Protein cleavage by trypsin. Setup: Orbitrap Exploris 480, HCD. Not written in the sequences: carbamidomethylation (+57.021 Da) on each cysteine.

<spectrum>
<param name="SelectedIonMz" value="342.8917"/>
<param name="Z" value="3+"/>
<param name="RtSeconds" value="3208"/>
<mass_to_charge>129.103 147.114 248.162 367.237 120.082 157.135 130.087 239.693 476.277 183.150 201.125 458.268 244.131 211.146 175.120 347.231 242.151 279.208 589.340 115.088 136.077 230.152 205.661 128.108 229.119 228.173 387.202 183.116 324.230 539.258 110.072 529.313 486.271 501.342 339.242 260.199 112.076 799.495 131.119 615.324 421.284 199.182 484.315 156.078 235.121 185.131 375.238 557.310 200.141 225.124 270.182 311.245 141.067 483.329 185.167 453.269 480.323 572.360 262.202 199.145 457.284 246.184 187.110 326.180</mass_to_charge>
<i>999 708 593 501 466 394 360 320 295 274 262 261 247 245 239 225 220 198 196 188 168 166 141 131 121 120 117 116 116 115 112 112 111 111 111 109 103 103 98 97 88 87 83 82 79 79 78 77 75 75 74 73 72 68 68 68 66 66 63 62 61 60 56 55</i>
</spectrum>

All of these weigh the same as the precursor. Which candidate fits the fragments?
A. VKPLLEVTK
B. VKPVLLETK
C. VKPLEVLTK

A - VKPLLEVTK.

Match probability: 0.99
Ions assigned:
y1-H2O	129.103
y1-NH3	130.087
y1	147.114
b2-NH3	211.146
b2	228.173
y2-H2O	230.152
y2	248.162
internal PLL	324.230
internal KPL	339.242
y3	347.231
b4-NH3	421.284
y4-H2O	458.268
y4	476.277
y7	799.495